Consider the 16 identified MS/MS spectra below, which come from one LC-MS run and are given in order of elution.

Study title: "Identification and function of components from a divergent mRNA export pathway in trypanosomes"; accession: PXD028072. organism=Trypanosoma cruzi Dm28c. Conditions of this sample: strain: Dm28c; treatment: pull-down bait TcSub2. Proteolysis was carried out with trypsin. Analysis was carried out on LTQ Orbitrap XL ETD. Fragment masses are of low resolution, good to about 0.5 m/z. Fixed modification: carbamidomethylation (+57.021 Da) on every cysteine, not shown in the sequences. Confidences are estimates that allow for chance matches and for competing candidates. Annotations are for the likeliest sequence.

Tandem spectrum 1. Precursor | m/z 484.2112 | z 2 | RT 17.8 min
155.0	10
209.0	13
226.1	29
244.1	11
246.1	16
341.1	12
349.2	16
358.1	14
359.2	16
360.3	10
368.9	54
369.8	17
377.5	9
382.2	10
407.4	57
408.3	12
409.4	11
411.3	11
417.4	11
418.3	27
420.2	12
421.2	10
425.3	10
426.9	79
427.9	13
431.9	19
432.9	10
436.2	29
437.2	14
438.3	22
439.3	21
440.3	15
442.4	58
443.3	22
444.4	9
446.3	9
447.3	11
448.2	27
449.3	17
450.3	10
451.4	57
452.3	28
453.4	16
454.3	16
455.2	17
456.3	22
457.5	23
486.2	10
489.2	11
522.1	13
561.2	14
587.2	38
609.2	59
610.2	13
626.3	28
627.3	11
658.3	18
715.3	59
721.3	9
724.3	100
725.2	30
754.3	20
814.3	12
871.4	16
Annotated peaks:
ion	m/z
y3 +TMR	407.4
y4 +D	522.1
y5 +S	609.2
y6 +D	724.3
y7²⁺ +K	426.9
b2 +DK	244.1
b3 +D	359.2
b4 +S	446.3
b5 +D	561.2
b2-H2O	226.1
b3-H2O	341.1
y3 isotope	408.3
y5 isotope	610.2
y6 isotope	725.2
Potential peptides:
  DKDSDTMR 98%
Explained intensity: 32% | Backbone bonds with an ion: 5 of 7 | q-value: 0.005 | Protein: Phosphotransferase (TCDM_04644, V5BQ43)

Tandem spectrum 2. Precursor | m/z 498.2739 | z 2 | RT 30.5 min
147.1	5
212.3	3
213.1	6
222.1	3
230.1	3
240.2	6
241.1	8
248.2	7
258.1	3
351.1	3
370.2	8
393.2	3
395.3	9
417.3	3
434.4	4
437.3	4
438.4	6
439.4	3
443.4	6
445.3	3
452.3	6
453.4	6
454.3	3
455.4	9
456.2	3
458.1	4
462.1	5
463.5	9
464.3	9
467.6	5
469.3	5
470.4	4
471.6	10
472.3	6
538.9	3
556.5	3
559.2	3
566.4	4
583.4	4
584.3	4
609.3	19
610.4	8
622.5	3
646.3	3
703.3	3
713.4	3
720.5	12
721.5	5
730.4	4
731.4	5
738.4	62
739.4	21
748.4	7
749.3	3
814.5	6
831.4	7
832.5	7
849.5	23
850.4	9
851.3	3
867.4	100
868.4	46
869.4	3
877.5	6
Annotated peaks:
ion	m/z
y1 +K	147.1
y2 +T	248.2
y3 +F	395.3
y5 +LT	609.3
y6 +E	738.4
y7 +E	867.4
b2 +KE	258.1
b6	748.4
b7 +T	849.5
b2-H2O	240.2
b2-NH3	241.1
b3-NH3	370.2
b5-H2O	583.4
b5-NH3	584.3
b6-H2O	730.4
b6-NH3	731.4
b7-H2O	831.4
a4	472.3
y5 isotope	610.4
y6 isotope	739.4
b6 isotope	749.3
y7 isotope	868.4
Potential peptides:
  KEELTFTK 99%
Explained intensity: 64% | Backbone bonds with an ion: 6 of 7 | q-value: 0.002 | Protein: pyruvate, phosphate dikinase (TCDM_00696, V5BBD4)

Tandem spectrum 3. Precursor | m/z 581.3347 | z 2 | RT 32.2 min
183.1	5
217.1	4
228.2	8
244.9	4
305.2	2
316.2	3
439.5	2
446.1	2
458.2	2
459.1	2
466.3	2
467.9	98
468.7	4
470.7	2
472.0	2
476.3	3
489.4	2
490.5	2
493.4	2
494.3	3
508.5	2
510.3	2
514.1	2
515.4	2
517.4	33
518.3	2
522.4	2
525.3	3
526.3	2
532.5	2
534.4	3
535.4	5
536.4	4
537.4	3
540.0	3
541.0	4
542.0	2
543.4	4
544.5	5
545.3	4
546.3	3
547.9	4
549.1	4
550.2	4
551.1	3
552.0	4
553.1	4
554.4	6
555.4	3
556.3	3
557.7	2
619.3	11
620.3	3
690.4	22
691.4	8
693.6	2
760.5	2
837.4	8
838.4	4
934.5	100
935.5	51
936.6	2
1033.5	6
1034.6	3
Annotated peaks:
ion	m/z
y7	619.3
y8 +A	690.4
y9 +F	837.4
y10 +P	934.5
y10²⁺	467.9
y11 +V	1033.5
y11²⁺	517.4
b2 +KV	228.2
b5 +PFA	543.4
b5-H2O	525.3
y7 isotope	620.3
y8 isotope	691.4
y9 isotope	838.4
y10 isotope	935.5
y11 isotope	1034.6
Potential peptides:
  KVPFAGGTVSAK 99%
Explained intensity: 72% | Backbone bonds with an ion: 5 of 11 | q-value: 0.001 | Protein: RRM domain-containing protein (TCDM_04390, V5B118)

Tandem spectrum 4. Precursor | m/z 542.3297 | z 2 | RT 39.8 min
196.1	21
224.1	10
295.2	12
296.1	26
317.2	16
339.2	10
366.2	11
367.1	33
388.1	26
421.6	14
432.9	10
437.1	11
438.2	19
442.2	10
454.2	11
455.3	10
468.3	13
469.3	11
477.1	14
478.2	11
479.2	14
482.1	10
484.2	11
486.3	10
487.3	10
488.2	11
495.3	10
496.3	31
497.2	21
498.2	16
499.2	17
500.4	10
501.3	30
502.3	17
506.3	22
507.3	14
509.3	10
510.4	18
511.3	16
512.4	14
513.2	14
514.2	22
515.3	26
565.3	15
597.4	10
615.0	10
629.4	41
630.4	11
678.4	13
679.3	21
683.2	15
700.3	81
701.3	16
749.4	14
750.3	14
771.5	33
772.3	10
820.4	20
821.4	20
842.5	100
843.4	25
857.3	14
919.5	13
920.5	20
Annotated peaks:
ion	m/z
y3 +AVK	317.2
y4 +A	388.1
y5 +I	501.3
y6 +Q	629.4
y7 +A	700.3
y8 +A	771.5
y9 +A	842.5
y5-NH3	484.2
b2-H2O	224.1
b3-H2O	295.2
b3-NH3	296.1
b4-H2O	366.2
b4-NH3	367.1
b5-NH3	438.2
b6-H2O	565.3
b7-H2O	678.4
b7-NH3	679.3
b8-H2O	749.4
b9-H2O	820.4
b10-H2O	919.5
b10-NH3	920.5
y6 isotope	630.4
y7 isotope	701.3
y8 isotope	772.3
y9 isotope	843.4
Potential peptides:
  QIAAAQIAAVK 99%
Explained intensity: 53% | Backbone bonds with an ion: 7 of 10 | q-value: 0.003 | Protein: 2-amino-3-ketobutyrate coenzyme A ligase, mitochondrial (TCDM_09537, V5BEA8)

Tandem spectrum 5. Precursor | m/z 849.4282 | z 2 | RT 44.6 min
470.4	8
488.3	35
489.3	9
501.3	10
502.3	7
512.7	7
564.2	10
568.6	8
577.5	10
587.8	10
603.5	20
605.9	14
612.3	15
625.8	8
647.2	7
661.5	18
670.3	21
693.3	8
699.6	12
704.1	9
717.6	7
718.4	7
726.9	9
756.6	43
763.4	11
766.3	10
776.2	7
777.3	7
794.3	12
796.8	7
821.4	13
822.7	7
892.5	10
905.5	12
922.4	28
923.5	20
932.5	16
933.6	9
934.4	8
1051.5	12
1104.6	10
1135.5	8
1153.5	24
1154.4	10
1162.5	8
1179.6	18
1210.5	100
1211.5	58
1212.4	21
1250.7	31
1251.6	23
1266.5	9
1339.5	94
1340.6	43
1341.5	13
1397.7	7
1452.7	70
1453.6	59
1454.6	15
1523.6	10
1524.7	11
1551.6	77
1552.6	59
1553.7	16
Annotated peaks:
ion	m/z
y4	488.3
y5 +D	603.5
y6 +Y	766.3
y7 +R	922.4
y8 +E	1051.5
y9 +Q	1179.6
y10 +A	1250.7
y10²⁺	625.8
y11 +F	1397.7
y11²⁺	699.6
y12²⁺ +N	756.6
b6	647.2
b7 +E	776.2
b8 +R	932.5
b10 +YD	1210.5
b10²⁺	605.9
b11 +E	1339.5
b12 +I	1452.7
b12²⁺	726.9
b13 +V	1551.6
y4-H2O	470.4
y7-NH3	905.5
y9-NH3	1162.5
y13-H2O²⁺	796.8
b5-H2O	501.3
y4 isotope	489.3
y7 isotope	923.5
b8 isotope	933.6
b10 isotope	1211.5
y10 isotope	1251.6
b11 isotope	1340.6
b12 isotope	1453.6
b13 isotope	1552.6
Potential peptides:
  SVNFAQERYDEIVK 99%
Explained intensity: 73% | Backbone bonds with an ion: 12 of 13 | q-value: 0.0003 | Protein: Elongation factor 1-alpha (Ef-1-alpha) (TCDM_04654, V5DGZ5)

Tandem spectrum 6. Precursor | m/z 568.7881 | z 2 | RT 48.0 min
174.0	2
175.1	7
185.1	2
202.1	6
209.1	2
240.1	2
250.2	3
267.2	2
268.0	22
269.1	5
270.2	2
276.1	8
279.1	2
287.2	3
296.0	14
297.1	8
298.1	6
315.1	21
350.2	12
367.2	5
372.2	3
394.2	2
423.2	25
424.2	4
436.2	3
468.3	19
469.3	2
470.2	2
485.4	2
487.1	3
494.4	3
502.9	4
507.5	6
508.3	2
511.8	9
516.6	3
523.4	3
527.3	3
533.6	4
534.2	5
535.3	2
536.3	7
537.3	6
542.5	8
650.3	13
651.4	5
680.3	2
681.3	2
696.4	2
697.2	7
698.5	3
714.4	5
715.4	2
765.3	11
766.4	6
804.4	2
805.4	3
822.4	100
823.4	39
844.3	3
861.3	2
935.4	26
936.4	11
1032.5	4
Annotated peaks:
ion	m/z
y1 +R	175.1
y2 +T	276.1
y3 +F	423.2
y4 +L	536.3
y5 +N	650.3
y6 +D	765.3
y7 +G	822.4
y8 +L	935.4
y8²⁺	468.3
y9²⁺ +S	511.8
b2 +NS	202.1
b3 +L	315.1
b4 +G	372.2
b5 +D	487.1
b7 +NL	714.4
b8 +F	861.3
y7-H2O	804.4
b2-NH3	185.1
b5-NH3	470.2
b7-H2O	696.4
b7-NH3	697.2
b8-NH3	844.3
a2	174.0
a3	287.2
y3 isotope	424.2
y5 isotope	651.4
b7 isotope	715.4
y6 isotope	766.4
y7 isotope	823.4
y8 isotope	936.4
Potential peptides:
  NSLGDNLFTR 99%
Explained intensity: 69% | Backbone bonds with an ion: 9 of 9 | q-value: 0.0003 | Protein: RNA helicase (TCDM_07268, V5BEY7)

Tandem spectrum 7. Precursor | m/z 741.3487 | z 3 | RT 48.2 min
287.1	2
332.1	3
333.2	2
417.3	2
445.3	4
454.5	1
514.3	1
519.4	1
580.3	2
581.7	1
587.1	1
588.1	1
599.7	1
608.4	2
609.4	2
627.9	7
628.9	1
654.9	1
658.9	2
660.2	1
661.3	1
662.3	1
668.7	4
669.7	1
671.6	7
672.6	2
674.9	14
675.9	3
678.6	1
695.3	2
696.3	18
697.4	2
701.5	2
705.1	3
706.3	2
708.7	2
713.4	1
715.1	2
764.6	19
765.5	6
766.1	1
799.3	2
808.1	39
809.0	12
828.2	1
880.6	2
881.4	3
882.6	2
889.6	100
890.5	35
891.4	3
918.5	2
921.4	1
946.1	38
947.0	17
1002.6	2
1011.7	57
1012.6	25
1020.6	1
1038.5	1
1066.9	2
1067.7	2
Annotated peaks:
ion	m/z
y11²⁺	627.9
y12²⁺ +S	671.6
y14²⁺ +GE	764.6
y15²⁺ +S	808.1
y16²⁺ +Y	889.6
y17²⁺ +L	946.1
y18²⁺ +M	1011.7
y18³⁺	674.9
b3 +AEM	332.1
b4 +L	445.3
b5 +Y	608.4
b6 +S	695.3
b8 +GE	881.4
y16-H2O²⁺	880.6
a4	417.3
Potential peptides:
  AEMLYSGESGPDDKYYVGIK 90%
Explained intensity: 63% | Backbone bonds with an ion: 7 of 19 | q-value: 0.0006 | Protein: Elongation factor 2 (TCDM_01229, V5DRS6)

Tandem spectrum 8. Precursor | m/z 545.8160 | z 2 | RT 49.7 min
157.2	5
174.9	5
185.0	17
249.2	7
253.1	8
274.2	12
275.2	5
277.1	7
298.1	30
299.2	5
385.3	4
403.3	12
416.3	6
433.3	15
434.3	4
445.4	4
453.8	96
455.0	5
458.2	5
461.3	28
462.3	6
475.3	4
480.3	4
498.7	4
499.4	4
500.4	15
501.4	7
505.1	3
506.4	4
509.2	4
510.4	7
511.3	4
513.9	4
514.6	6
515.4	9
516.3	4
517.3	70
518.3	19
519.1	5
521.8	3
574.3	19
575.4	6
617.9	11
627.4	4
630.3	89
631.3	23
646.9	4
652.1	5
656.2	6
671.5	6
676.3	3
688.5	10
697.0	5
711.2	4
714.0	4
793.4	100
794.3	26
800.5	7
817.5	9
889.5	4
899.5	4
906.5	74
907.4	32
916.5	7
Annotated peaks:
ion	m/z
y2 +VR	274.2
y3 +E	403.3
y4 +N	517.3
y5 +L	630.3
y6 +Y	793.4
y7 +L	906.5
y7²⁺	453.8
b2 +AI	185.0
b3 +L	298.1
b4 +Y	461.3
b5 +L	574.3
b6 +N	688.5
b7 +E	817.5
b8 +V	916.5
y3-H2O	385.3
y7-NH3	889.5
b7-NH3	800.5
b8-NH3	899.5
a4	433.3
b4 isotope	462.3
y4 isotope	518.3
b5 isotope	575.4
y5 isotope	631.3
y6 isotope	794.3
y7 isotope	907.4
Potential peptides:
  AILYLNEVR 99%
Explained intensity: 78% | Backbone bonds with an ion: 7 of 8 | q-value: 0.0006 | Protein: Vacuolar protein sorting-associated protein 13 VPS13 adaptor binding domain-containing protein (TCDM_08061, V5AT23)

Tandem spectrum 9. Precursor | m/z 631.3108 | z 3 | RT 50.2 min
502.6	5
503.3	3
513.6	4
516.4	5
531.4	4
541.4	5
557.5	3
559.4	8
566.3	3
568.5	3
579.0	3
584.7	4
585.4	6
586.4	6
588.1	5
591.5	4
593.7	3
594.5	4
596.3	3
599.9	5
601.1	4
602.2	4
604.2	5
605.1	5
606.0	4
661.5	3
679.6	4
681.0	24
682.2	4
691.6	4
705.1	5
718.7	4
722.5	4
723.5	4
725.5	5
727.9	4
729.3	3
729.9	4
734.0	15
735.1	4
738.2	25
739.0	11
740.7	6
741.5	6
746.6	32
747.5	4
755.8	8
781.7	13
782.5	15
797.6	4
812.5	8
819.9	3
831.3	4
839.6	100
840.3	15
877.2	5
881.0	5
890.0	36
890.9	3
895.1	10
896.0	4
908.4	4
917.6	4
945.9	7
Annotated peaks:
ion	m/z
y12²⁺	681.0
y13²⁺ +M	746.6
y14²⁺ +A	781.7
y15²⁺ +D	839.6
y16²⁺ +T	890.0
Potential peptides:
  ITDAMNEIESLRGEASR 90%
Explained intensity: 38% | Backbone bonds with an ion: 5 of 16 | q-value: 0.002 | Protein: Structural maintenance of chromosome 3 protein (TCDM_06168, V5DDD6)

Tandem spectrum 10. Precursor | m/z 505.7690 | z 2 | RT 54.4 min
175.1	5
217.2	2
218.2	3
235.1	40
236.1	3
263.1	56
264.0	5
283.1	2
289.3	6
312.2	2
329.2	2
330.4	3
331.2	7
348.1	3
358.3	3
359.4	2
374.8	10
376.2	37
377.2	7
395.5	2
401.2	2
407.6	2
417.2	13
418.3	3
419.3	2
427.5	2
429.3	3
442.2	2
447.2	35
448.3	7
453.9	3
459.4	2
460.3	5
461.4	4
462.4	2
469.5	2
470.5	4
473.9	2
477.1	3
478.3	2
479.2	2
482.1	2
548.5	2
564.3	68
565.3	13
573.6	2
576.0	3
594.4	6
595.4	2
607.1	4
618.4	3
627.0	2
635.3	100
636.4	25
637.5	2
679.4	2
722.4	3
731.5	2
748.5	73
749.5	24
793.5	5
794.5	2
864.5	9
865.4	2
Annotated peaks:
ion	m/z
y2 +AK	218.2
y3 +A	289.3
y4 +Q	417.2
y5 +F	564.3
y6 +A	635.3
y7 +L	748.5
y7²⁺	374.8
b2 +DF	263.1
b3 +L	376.2
b4 +A	447.2
b5 +F	594.4
b6 +Q	722.4
b7 +A	793.5
b8 +A	864.5
y6-NH3	618.4
b3-H2O	358.3
b4-H2O	429.3
a2	235.1
a3	348.1
b3 isotope	377.2
y4 isotope	418.3
y5 isotope	565.3
b5 isotope	595.4
y6 isotope	636.4
y7 isotope	749.5
b7 isotope	794.5
b8 isotope	865.4
Potential peptides:
  DFLAFQAAK 99%
Explained intensity: 85% | Backbone bonds with an ion: 7 of 8 | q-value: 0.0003

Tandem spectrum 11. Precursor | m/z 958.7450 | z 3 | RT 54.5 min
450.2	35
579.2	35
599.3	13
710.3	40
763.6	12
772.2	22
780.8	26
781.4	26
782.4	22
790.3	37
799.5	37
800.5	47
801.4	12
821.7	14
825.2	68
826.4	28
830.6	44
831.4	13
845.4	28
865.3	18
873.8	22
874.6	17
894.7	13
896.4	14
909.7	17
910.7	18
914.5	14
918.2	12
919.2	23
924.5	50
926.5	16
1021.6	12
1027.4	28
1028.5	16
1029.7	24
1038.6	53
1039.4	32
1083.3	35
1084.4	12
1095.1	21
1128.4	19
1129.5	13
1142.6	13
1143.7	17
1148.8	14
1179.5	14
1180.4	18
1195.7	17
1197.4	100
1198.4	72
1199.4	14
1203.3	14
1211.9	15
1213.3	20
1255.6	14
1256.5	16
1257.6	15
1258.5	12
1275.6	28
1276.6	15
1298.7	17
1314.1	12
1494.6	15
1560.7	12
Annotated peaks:
ion	m/z
y4	450.2
y5 +E	579.2
y6 +M	710.3
y7 +D	825.2
y9 +EE	1083.3
y10 +N	1197.4
y10²⁺	599.3
y14²⁺	800.5
y15²⁺ +F	873.8
y16²⁺ +T	924.5
y18²⁺ +NN	1038.6
y19²⁺ +I	1095.1
b7	799.5
b9 +NN	1027.4
b10 +T	1128.4
b11 +F	1275.6
b14²⁺ +SDT	790.3
b21²⁺	1213.3
b22²⁺ +S	1256.5
y10-NH3	1180.4
y13-H2O	1494.6
b14-H2O	1560.7
b14-H2O²⁺	780.8
b15-H2O²⁺	830.6
b16²⁺ or b8-NH3	896.4
y7 isotope	826.4
b9 isotope	1028.5
y9 isotope	1084.4
b10 isotope	1129.5
y10 isotope	1198.4
b11 isotope	1276.6
Potential peptides:
  LVDEDNINNTFSDTVNEEDMESTSR 90%
Explained intensity: 64% | Backbone bonds with an ion: 13 of 24 | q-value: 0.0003 | Protein: WW domain-containing protein (TCDM_04339, V5BQZ1)

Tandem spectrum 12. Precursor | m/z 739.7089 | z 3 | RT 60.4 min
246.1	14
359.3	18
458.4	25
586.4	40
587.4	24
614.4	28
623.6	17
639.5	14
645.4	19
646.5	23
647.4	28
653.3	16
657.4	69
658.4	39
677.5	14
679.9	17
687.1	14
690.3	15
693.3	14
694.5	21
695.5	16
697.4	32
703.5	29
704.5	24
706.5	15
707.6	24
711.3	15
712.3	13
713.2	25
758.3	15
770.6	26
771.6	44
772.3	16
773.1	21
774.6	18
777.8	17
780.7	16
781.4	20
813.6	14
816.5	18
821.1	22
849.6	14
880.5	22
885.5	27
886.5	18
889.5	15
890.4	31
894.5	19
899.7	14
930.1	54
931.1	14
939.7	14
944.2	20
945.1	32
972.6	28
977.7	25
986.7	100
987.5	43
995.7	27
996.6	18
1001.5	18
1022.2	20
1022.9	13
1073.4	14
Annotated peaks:
ion	m/z
y3 +IAR	359.3
y4 +V	458.4
y5 +Q	586.4
y6 +A	657.4
y7 +I	770.6
y8 +D	885.5
y9 +S	972.6
b7	772.3
b12²⁺	623.6
b16²⁺	816.5
b17²⁺ +Q	880.5
b18²⁺ +V	930.1
b19²⁺ +I	986.7
b20²⁺ +A	1022.2
b19-H2O²⁺	977.7
y2 or a3	246.1
b10 or y20²⁺	1073.4
y8 isotope	886.5
Potential peptides:
  ADSFLTHDSVTASDIAQVIAR 99%
Explained intensity: 36% | Backbone bonds with an ion: 10 of 20 | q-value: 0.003 | Protein: ATP-dependent Clp protease subunit (TCDM_09350, V5AQ73)

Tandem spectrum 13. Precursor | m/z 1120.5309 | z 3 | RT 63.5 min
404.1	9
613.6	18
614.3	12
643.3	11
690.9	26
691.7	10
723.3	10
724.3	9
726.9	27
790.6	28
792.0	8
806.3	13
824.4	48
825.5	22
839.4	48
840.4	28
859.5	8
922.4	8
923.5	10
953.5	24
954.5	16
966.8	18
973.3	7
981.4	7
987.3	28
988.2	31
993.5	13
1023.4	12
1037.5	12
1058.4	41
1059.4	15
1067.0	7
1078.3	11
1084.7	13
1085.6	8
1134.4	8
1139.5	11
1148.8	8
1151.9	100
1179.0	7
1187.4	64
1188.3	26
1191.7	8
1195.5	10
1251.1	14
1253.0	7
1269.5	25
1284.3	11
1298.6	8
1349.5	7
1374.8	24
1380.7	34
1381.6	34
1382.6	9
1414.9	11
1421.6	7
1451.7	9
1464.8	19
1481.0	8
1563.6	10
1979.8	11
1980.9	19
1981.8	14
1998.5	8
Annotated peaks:
ion	m/z
y7	839.4
y8 +N	953.5
y9 +M	1084.7
y12 +PAQ	1380.7
y12²⁺	690.9
y13 +A	1451.7
y14²⁺ +Q	790.6
y20²⁺	1151.9
y21²⁺ +A	1187.4
b6	824.4
b7 +Y	987.3
b8 +A	1058.4
b16	1979.8
b5-H2O	643.3
b6-H2O	806.3
b16-H2O²⁺	981.4
y10-NH3 or b20-H2O²⁺	1195.5
b6 isotope	825.5
y7 isotope	840.4
y8 isotope	954.5
b8 isotope	1059.4
y9 isotope	1085.6
y12 isotope	1381.6
Potential peptides:
  (ac)-SQQM(ox)QYYAPQQQLQQAPAQMNPEPDLLR 90%
Explained intensity: 55% | Backbone bonds with an ion: 9 of 27 | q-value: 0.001 | Protein: U-rich RNA-binding protein UBP-2 (TCDM_14059, V5BNA6)

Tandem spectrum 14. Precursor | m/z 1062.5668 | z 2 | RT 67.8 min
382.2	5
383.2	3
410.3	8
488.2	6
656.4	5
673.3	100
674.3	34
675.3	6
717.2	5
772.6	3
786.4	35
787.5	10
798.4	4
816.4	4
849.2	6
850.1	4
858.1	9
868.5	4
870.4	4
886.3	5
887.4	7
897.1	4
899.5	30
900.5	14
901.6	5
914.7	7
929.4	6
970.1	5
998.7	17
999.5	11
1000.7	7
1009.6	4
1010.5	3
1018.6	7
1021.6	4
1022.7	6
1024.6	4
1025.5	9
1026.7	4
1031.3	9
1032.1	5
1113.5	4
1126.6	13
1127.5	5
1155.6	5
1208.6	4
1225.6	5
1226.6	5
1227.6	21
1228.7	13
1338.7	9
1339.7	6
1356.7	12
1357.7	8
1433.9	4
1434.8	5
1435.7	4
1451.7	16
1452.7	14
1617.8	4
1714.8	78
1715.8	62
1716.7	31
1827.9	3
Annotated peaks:
ion	m/z
y7	673.3
y8 +L	786.4
y9 +L	899.5
y10 +V	998.7
y12 +TQ	1227.6
y13 +E	1356.7
y15 +NF	1617.8
y16 +P	1714.8
y16²⁺	858.1
y17 +I	1827.9
b4	410.3
b11	1225.6
b12 +L	1338.7
b13 +L	1451.7
y5-NH3	488.2
y7-NH3	656.4
b11-NH3	1208.6
b13-NH3	1434.8
a4	382.2
y11 or b10	1126.6
y7 isotope	674.3
y8 isotope	787.5
y9 isotope	900.5
y12 isotope	1228.7
y13 isotope	1357.7
b13-NH3 isotope	1435.7
b13 isotope	1452.7
y16 isotope	1715.8
Potential peptides:
  APQIPNFETQVLLPAMGAAR 99%
Explained intensity: 71% | Backbone bonds with an ion: 9 of 19 | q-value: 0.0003

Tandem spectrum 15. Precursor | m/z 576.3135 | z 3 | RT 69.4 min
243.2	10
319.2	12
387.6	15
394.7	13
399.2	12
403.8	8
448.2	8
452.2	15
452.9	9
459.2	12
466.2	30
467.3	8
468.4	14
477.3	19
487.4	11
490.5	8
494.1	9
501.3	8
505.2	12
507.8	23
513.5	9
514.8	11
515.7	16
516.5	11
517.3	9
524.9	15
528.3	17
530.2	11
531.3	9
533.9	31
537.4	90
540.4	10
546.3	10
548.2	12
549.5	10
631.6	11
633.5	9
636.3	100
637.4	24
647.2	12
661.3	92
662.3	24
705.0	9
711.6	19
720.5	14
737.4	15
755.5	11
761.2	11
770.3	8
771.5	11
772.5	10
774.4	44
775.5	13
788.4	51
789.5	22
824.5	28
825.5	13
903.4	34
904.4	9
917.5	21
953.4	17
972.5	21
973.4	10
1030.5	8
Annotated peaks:
ion	m/z
y3 +TAK	319.2
y4 +F	466.2
y6 +GL	636.3
y7 +T	737.4
y8 +S	824.5
y9 +E	953.4
y9²⁺	477.3
y10²⁺ +I	533.9
b4	399.2
b6 +YV	661.3
b7 +I	774.4
b8 +E	903.4
b8²⁺	452.2
b10²⁺ +ST	546.3
b12²⁺ +GL	631.6
b13²⁺ +F	705.0
b14²⁺ +T	755.5
y4-H2O	448.2
b10-H2O²⁺	537.4
y4 isotope	467.3
y6 isotope	637.4
b6 isotope	662.3
b7 isotope	775.5
y8 isotope	825.5
b8 isotope	904.4
Potential peptides:
  LGVEYVIESTGLFTAK 99%
Explained intensity: 57% | Backbone bonds with an ion: 9 of 15 | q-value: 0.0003

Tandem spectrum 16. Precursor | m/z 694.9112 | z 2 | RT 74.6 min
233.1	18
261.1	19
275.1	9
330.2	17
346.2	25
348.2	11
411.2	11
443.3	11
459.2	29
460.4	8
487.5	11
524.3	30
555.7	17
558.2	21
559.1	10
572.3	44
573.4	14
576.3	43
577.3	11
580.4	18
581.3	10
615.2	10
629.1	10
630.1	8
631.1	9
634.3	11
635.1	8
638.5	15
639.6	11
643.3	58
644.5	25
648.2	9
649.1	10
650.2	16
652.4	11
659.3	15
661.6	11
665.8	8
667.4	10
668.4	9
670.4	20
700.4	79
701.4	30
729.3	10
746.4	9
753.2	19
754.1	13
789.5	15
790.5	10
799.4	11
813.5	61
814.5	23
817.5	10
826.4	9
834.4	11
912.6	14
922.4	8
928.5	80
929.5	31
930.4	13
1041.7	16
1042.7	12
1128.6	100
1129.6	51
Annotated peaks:
ion	m/z
y3 +GAK	275.1
y4 +A	346.2
y5 +I	459.2
y6 +L	572.3
y7 +A	643.3
y8 +G	700.4
y9 +L	813.5
y10 +D	928.5
y11 +L	1041.7
y12 +S	1128.6
y13²⁺ +F	638.5
b2 +IF	261.1
b3 +S	348.2
b5 +LD	576.3
b7 +LG	746.4
b8 +A	817.5
b3-H2O	330.2
b4-H2O	443.3
b5-H2O	558.2
b8-H2O	799.4
a2	233.1
y5 isotope	460.4
b5-H2O isotope	559.1
y6 isotope	573.4
b5 isotope	577.3
y7 isotope	644.5
y8 isotope	701.4
y9 isotope	814.5
y10 isotope	929.5
y11 isotope	1042.7
y12 isotope	1129.6
Potential peptides:
  IFSLDLGALIAGAK 99%
Explained intensity: 69% | Backbone bonds with an ion: 11 of 13 | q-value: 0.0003 | Protein: ATP-dependent Clp protease subunit (TCDM_12171, V5AYJ4)